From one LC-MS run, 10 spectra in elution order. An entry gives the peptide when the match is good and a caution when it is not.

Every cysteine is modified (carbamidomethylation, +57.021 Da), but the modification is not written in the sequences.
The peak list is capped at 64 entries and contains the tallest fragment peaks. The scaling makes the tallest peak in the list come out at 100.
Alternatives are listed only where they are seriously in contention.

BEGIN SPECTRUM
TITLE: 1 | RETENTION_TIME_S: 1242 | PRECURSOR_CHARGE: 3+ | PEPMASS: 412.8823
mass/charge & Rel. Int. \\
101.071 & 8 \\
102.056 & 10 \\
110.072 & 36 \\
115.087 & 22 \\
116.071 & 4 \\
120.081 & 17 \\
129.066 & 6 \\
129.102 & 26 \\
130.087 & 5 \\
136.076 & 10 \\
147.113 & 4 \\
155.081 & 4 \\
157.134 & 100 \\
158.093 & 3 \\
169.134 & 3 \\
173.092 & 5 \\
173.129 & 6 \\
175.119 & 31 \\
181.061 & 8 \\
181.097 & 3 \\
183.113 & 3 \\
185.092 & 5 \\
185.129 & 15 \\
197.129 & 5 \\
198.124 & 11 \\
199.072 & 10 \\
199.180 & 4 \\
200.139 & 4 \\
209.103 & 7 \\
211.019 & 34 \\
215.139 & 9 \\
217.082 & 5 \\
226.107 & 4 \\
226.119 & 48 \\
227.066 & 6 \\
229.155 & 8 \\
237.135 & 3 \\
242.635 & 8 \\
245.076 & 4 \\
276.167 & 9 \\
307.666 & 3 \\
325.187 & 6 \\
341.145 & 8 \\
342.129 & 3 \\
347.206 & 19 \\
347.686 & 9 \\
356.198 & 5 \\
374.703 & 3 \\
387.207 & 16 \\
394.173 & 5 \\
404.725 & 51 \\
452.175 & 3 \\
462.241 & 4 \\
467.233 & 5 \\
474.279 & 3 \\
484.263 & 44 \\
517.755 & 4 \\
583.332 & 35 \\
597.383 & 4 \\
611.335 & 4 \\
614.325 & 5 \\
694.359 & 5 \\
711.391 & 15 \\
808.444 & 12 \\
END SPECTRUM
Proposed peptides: {"ALEDPQVHATR": 0.99}
Precursor mass error: -0.6 ppm
Assigned peaks: 175.119 = y1, 276.167 = y2, 347.206 = y3, 484.263 = y4, 242.635 = y4++, 583.332 = y5, 711.391 = y6, 356.198 = y6++, 808.444 = y7, 404.725 = y7++, 462.241 = y8++, 185.129 = b2, 158.093 = y1-NH3, 467.233 = y4-NH3, 694.359 = y6-NH3, 347.686 = y6-NH3++, 517.755 = y9-H2O++, 157.134 = a2, 155.081 = internal AT-H2O, 173.092 = internal AT, 198.124 = internal PQ-CO, 209.103 = internal HA, 217.082 = internal ED-CO, 226.119 = internal PQ, 227.066 = internal ED-H2O, 237.135 = internal VH, 245.076 = internal ED, 325.187 = internal PQV, 341.145 = internal DPQ, 342.129 = internal EDP, 101.071 = imm. Q, 102.056 = imm. E, 110.072 = imm. H

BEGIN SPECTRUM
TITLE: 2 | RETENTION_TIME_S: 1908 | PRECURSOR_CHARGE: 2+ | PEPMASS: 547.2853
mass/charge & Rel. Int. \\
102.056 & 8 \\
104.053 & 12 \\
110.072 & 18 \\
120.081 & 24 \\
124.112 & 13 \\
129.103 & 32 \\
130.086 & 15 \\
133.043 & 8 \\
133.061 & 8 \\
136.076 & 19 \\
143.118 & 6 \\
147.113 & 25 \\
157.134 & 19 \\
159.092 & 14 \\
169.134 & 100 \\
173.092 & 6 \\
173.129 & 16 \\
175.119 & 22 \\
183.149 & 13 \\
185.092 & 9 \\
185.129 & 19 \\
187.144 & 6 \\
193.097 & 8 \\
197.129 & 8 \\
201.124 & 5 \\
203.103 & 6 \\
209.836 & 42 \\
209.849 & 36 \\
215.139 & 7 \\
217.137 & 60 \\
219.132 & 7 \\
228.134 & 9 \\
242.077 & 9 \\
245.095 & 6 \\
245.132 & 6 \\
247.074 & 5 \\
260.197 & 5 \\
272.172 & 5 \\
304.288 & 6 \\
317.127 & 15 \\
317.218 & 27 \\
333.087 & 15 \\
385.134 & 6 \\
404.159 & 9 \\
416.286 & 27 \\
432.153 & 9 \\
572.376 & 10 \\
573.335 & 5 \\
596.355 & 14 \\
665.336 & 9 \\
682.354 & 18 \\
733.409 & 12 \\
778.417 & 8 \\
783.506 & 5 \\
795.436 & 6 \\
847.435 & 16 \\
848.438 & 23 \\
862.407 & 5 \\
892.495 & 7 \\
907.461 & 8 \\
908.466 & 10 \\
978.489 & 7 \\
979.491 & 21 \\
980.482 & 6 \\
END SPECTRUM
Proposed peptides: {"IMDCGVVGIK picked at isotope +2": 0.99}
Organism: Macrostomum lignano
Assigned peaks: 147.113 = y1, 260.197 = y2, 317.218 = y3, 416.286 = y4, 572.376 = y6, 847.435 = y8, 245.132 = b2, 129.103 = y1-H2O, 130.086 = y1-NH3, 217.137 = a2, 317.127 = internal CGV, 333.087 = internal DCG, 432.153 = internal DCGV, 104.053 = imm. M, 133.043 = imm. C(cam), 848.438 = y8 isotope

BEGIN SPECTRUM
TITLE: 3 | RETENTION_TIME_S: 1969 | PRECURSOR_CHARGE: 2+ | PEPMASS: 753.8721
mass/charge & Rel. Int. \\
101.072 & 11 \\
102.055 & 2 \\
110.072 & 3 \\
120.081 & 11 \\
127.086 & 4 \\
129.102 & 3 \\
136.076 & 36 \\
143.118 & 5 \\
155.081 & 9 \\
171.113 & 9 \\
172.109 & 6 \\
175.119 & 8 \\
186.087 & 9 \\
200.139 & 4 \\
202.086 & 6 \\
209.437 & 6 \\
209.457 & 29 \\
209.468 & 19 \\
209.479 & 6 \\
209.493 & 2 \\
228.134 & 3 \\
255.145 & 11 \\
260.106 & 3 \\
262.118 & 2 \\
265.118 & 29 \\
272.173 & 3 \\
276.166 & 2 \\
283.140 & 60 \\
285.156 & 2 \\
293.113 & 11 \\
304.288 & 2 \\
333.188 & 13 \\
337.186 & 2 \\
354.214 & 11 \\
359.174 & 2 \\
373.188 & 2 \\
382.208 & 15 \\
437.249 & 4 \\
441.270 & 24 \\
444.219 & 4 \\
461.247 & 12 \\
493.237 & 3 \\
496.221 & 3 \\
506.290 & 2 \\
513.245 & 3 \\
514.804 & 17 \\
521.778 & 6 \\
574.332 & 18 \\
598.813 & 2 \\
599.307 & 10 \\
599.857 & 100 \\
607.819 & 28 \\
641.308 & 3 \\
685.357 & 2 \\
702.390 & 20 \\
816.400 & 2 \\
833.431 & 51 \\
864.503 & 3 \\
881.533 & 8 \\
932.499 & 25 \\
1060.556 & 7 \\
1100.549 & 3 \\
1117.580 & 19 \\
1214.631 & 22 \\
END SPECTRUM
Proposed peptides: {"YEPGQVMQLQGTR": 0.99}
Precursor mass error: -0.0 ppm
Assigned peaks: 175.119 = y1, 276.166 = y2, 333.188 = y3, 461.247 = y4, 574.332 = y5, 702.390 = y6, 833.431 = y7, 932.499 = y8, 1060.556 = y9, 1117.580 = y10, 1214.631 = y11, 607.819 = y11++, 293.113 = b2, 444.219 = y4-NH3, 685.357 = y6-NH3, 816.400 = y7-NH3, 521.778 = y9-H2O++, 1100.549 = y10-NH3, 598.813 = y11-H2O++, 599.307 = y11-NH3++, 265.118 = a2, 127.086 = internal PG-CO, 155.081 = internal PG, 186.087 = internal GQ, 200.139 = internal QV-CO, 228.134 = internal QV, 260.106 = internal MQ, 283.140 = internal PGQ, 285.156 = internal GQV, 359.174 = internal QVM, 373.188 = internal MQL, 382.208 = internal PGQV, 641.308 = internal PGQVMQ, 101.072 = imm. Q, 102.055 = imm. E, 136.076 = imm. Y

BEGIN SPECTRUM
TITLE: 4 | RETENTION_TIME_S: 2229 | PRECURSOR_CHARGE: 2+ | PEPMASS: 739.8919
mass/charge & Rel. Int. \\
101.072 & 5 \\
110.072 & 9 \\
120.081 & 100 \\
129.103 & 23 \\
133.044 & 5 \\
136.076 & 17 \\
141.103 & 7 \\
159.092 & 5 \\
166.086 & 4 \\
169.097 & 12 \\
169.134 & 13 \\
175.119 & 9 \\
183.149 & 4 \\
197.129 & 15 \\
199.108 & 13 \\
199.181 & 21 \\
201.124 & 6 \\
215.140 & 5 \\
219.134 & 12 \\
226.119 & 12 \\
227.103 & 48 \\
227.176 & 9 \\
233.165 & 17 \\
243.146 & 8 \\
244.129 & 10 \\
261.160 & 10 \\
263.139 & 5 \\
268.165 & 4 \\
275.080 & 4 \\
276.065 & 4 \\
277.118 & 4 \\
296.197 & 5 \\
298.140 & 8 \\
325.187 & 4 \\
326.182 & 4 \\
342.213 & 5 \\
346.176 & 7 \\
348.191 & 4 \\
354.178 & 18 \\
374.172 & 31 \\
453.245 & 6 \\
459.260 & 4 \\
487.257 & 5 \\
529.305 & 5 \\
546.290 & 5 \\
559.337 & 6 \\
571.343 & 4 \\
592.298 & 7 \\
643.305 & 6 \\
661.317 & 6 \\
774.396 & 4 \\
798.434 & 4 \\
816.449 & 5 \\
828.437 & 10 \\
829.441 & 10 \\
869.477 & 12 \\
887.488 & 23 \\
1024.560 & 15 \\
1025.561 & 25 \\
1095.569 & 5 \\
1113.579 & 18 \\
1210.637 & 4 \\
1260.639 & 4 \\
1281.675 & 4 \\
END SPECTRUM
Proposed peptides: {"ILDKTSGTAPEFLS": 0.85}
Precursor mass error: +1.9 ppm
Assigned peaks: 219.134 = y2, 592.298 = y5, 227.176 = b2, 571.343 = b5, 816.449 = b8, 887.488 = b9, 1113.579 = b11, 1260.639 = b12, 201.124 = y2-H2O, 348.191 = y3-H2O, 798.434 = b8-H2O, 869.477 = b9-H2O, 1095.569 = b11-H2O, 199.181 = a2, 298.140 = internal APE, 374.172 = internal PEF, 487.257 = internal PEFL, 120.081 = imm. F

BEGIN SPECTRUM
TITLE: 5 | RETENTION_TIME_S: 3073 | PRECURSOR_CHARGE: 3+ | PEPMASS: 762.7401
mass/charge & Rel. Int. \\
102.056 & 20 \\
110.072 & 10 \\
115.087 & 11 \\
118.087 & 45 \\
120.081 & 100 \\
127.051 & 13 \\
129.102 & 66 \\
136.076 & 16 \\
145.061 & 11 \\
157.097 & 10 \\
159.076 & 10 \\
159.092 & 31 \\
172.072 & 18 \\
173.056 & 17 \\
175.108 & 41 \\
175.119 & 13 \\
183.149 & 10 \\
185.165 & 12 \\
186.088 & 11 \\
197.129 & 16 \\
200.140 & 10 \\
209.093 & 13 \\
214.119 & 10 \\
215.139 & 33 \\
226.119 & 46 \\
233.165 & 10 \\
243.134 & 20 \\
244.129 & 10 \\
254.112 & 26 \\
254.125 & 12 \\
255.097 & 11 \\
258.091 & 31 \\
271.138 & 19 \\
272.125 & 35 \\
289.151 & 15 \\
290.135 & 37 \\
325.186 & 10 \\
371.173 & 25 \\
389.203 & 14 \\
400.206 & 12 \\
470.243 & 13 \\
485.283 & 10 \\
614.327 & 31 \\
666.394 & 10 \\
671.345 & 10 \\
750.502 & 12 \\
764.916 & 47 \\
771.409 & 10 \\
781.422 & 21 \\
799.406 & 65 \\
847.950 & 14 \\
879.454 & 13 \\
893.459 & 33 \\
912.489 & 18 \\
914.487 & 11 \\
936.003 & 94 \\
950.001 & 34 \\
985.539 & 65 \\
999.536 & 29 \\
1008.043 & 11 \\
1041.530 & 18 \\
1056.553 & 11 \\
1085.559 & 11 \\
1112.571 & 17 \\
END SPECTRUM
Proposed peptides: {"NRLTEGQLEAFLRPCIVNGV": 0.99}
Precursor mass error: +1.5 ppm; Organism: Macrostomum lignano
Assigned peaks: 118.087 = y1, 175.108 = y2, 289.151 = y3, 914.487 = y8, 485.283 = b4, 614.327 = b5, 671.345 = b6, 799.406 = b7, 400.206 = b7++, 912.489 = b8, 1041.530 = b9, 1112.571 = b10, 764.916 = b13++, 893.459 = b15++, 950.001 = b16++, 999.536 = b17++, 1056.553 = b18++, 157.097 = y2-H2O, 271.138 = y3-H2O, 272.125 = y3-NH3, 254.125 = b2-NH3, 771.409 = a7, 371.173 = internal PCI, 470.243 = internal PCIV, 102.056 = imm. E, 120.081 = imm. F

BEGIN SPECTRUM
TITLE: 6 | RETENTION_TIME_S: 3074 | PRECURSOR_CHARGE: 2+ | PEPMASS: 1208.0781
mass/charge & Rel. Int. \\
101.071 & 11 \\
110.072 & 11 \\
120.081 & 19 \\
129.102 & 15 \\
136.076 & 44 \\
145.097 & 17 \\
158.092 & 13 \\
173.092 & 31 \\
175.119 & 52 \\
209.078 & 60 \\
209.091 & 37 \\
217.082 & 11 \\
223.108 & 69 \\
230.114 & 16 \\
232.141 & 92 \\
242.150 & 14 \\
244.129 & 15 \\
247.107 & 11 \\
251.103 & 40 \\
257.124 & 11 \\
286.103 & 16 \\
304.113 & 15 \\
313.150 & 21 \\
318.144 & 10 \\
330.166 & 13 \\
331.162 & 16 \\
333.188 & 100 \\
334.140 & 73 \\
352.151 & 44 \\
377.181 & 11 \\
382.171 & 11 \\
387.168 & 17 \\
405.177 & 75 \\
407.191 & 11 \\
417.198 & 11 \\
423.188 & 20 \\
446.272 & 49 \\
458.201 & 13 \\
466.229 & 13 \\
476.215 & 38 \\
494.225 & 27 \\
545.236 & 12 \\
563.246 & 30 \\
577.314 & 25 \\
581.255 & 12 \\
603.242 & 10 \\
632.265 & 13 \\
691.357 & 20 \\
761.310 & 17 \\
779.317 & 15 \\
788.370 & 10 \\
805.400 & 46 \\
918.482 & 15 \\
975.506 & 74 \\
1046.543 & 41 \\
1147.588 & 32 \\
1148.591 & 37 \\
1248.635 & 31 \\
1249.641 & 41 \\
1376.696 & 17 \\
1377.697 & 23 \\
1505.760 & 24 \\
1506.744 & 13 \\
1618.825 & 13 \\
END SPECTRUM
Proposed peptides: {"SYTAASSELQ(deam)QTTAGLNNMLTGR": 0.80, "SYTAASSELQQ(deam)TTAGLNNMLTGR": 0.20}
Assigned peaks (first sequence): 175.119 = y1, 232.141 = y2, 333.188 = y3, 446.272 = y4, 577.314 = y5, 691.357 = y6, 805.400 = y7, 918.482 = y8, 975.506 = y9, 1046.543 = y10, 1147.588 = y11, 1248.635 = y12, 1376.696 = y13, 1618.825 = y15, 251.103 = b2, 352.151 = b3, 423.188 = b4, 494.225 = b5, 581.255 = b6, 158.092 = y1-NH3, 788.370 = y7-NH3, 334.140 = b3-H2O, 405.177 = b4-H2O, 476.215 = b5-H2O, 563.246 = b6-H2O, 779.317 = b8-H2O, 223.108 = a2, 466.229 = a5, 145.097 = internal TA-CO, 173.092 = internal TA, 217.082 = internal SE, 230.114 = internal QT, 242.150 = internal AGL, 244.129 = internal TAA, 286.103 = internal SSE-H2O, 304.113 = internal SSE, 313.150 = internal QTT-H2O, 330.166 = internal SEL, 331.162 = internal QTT, 407.191 = internal YTAA, 417.198 = internal SSEL, 101.071 = imm. Q, 136.076 = imm. Y, 1148.591 = y11 isotope, 1249.641 = y12 isotope, 1377.697 = y13 isotope

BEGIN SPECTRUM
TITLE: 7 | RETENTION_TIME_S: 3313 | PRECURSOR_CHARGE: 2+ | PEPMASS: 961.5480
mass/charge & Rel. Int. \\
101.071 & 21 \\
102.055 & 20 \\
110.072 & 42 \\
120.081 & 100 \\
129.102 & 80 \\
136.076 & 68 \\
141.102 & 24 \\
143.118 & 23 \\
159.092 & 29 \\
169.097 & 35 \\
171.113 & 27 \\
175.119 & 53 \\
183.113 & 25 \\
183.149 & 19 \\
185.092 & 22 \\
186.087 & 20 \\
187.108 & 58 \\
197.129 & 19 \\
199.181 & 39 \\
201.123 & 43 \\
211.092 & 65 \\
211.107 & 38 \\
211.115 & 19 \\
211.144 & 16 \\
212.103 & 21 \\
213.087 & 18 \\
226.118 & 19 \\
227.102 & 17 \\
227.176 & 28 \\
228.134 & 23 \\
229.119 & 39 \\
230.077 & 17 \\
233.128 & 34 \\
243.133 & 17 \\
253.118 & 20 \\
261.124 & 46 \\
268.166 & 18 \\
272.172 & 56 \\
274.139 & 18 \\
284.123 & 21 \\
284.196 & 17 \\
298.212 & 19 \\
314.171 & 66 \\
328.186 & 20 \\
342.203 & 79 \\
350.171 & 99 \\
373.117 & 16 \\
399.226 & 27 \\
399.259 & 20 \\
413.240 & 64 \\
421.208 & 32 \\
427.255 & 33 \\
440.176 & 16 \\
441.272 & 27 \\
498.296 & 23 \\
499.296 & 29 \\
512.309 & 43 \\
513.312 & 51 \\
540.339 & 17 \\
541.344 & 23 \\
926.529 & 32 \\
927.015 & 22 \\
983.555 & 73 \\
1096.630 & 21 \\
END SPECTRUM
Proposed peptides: {"LLDLNANAIGPEGIELIR picked at isotope +1": 0.70, "LELALATHSRRDSALLR": 0.15}
Assigned peaks (first sequence): 175.119 = y1, 926.529 = y8, 983.555 = y9, 1096.630 = y10, 227.176 = b2, 342.203 = b3, 199.181 = a2, 102.055 = imm. E

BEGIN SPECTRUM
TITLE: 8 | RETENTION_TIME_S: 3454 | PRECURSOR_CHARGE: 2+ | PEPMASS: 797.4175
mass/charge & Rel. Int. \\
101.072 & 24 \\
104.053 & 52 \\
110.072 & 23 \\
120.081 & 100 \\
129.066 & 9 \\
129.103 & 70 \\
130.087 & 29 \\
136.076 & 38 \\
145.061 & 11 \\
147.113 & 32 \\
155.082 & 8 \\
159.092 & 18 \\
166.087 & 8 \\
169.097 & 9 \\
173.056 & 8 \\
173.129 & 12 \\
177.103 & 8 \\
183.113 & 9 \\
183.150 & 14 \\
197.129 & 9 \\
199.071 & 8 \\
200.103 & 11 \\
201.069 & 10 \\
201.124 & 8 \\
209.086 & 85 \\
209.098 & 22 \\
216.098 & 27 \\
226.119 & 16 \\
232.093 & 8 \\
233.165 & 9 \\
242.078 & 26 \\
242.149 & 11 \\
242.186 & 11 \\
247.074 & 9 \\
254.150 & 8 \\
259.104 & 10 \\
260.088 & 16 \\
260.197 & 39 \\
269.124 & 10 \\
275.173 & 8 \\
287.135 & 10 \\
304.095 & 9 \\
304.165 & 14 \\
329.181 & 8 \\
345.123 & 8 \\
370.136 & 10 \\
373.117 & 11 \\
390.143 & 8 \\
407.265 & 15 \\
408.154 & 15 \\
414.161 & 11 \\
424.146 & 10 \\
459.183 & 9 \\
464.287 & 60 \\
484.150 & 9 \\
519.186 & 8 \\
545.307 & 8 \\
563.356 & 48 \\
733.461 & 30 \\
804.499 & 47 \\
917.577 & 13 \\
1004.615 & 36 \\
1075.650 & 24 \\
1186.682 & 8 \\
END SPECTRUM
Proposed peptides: {"MN(deam)GSQASIAGIVGFLK": 0.99}
Precursor mass error: -1.7 ppm
Assigned peaks: 147.113 = y1, 260.197 = y2, 407.265 = y3, 464.287 = y4, 563.356 = y5, 733.461 = y7, 804.499 = y8, 917.577 = y9, 1004.615 = y10, 1075.650 = y11, 247.074 = b2, 304.095 = b3, 519.186 = b5, 129.103 = y1-H2O, 130.087 = y1-NH3, 242.186 = y2-H2O, 1186.682 = y12-NH3, 373.117 = b4-H2O, 129.066 = internal AG, 145.061 = internal GS, 173.056 = internal N(deam)G, 173.129 = internal SI-CO, 183.113 = internal SI-H2O, 200.103 = internal QA, 201.124 = internal SI, 216.098 = internal SQ, 242.078 = internal N(deam)GS-H2O, 242.149 = internal IAG, 260.088 = internal N(deam)GS, 269.124 = internal SQA-H2O, 287.135 = internal SQA, 304.165 = internal VGF, 329.181 = internal SIAG, 101.072 = imm. Q, 104.053 = imm. M, 120.081 = imm. F

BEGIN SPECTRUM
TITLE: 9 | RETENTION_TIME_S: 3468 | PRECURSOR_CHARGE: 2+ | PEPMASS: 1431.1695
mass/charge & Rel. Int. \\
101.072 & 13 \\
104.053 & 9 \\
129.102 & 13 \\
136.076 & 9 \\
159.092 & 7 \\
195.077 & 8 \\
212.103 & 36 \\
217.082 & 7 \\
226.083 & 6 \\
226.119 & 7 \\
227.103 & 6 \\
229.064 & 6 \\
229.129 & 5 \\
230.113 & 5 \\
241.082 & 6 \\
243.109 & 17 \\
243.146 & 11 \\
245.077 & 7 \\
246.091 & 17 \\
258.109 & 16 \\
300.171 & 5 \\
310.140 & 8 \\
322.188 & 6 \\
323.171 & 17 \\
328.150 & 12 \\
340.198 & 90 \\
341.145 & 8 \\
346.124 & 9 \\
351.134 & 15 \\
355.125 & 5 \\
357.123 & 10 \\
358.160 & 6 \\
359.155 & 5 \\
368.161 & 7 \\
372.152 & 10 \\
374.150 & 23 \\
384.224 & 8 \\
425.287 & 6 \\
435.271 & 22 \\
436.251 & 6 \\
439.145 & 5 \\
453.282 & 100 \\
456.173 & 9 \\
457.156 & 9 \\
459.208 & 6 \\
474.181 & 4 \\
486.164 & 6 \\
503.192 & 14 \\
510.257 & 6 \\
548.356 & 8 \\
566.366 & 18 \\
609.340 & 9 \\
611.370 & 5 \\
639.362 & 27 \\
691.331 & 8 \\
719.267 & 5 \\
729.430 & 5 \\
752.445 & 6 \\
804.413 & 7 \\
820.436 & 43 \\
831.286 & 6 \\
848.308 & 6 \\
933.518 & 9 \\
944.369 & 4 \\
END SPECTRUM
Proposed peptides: {"MNQETDELYNPETSLYLPNKIWY": 0.90}
Precursor mass error: -0.7 ppm
Assigned peaks: 368.161 = y2, 609.340 = y4, 820.436 = y6, 933.518 = y7, 246.091 = b2, 374.150 = b3, 503.192 = b4, 719.267 = b6, 848.308 = b7, 229.064 = b2-NH3, 357.123 = b3-NH3, 486.164 = b4-NH3, 831.286 = b7-NH3, 944.369 = b8-NH3, 310.140 = internal PET-H2O, 328.150 = internal PET, 340.198 = internal PNK, 341.145 = internal NPE, 346.124 = internal ETD, 358.160 = internal DEL, 359.155 = internal QET, 372.152 = internal NQE, 453.282 = internal LPNK, 459.208 = internal TDEL, 474.181 = internal QETD, 639.362 = internal PNKIW, 691.331 = internal PETSLY, 101.072 = imm. Q, 104.053 = imm. M, 136.076 = imm. Y, 159.092 = imm. W

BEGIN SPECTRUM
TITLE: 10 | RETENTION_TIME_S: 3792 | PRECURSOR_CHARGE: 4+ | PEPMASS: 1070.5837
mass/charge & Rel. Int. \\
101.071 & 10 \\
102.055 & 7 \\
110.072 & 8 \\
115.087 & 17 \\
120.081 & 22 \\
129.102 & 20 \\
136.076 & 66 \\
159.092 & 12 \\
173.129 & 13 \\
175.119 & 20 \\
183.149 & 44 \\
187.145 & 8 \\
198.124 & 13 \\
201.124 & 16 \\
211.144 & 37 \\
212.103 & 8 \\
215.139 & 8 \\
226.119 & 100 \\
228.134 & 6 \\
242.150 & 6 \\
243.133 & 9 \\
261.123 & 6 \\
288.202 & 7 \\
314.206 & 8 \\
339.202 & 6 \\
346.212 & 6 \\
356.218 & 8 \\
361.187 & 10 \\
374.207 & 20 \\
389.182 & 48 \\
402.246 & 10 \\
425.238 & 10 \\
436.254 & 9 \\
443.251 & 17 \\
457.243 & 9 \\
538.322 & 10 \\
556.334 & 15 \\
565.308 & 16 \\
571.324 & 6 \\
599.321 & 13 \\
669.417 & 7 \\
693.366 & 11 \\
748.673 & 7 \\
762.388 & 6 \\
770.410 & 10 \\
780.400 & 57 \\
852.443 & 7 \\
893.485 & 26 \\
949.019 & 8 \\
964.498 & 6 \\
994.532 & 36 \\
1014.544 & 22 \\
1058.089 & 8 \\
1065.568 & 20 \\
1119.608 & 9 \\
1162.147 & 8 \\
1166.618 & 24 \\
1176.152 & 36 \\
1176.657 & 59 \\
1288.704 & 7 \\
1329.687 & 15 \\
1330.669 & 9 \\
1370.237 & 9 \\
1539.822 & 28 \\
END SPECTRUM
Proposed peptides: {"SILELLSTGKEGRDQVGIMIPIPQYPLYTATISQYNLR picked at isotope +1": 0.90}
Assigned peaks: 175.119 = y1, 288.202 = y2, 402.246 = y3, 565.308 = y4, 693.366 = y5, 780.400 = y6, 893.485 = y7, 994.532 = y8, 1065.568 = y9, 1166.618 = y10, 1329.687 = y11, 1539.822 = y13, 770.410 = y13++, 964.498 = y16++, 201.124 = b2, 314.206 = b3, 443.251 = b4, 556.334 = b5, 669.417 = b6, 949.019 = b18++, 1014.544 = b19++, 1119.608 = b21++, 1176.152 = b22++, 1288.704 = b24++, 1370.237 = b25++, 762.388 = y6-H2O, 425.238 = b4-H2O, 538.322 = b5-H2O, 173.129 = a2, 183.149 = internal IP-CO, 187.145 = internal TI-CO, 198.124 = internal PQ-CO, 211.144 = internal IP, 215.139 = internal TI, 226.119 = internal PQ, 228.134 = internal QV, 243.133 = internal LE, 261.123 = internal YP, 339.202 = internal IPQ, 356.218 = internal ILE, 374.207 = internal YPL, 389.182 = internal PQY, 436.254 = internal PIPQ, 599.321 = internal PIPQY, 101.071 = imm. Q, 102.055 = imm. E, 136.076 = imm. Y, 1176.657 = b22++ isotope

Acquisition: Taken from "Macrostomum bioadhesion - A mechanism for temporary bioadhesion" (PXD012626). Sampled organism(s): Macrostomum lignano. Sample details: strain: DV1. Protein digestion was performed with trypsin. Acquired on Q Exactive with HCD.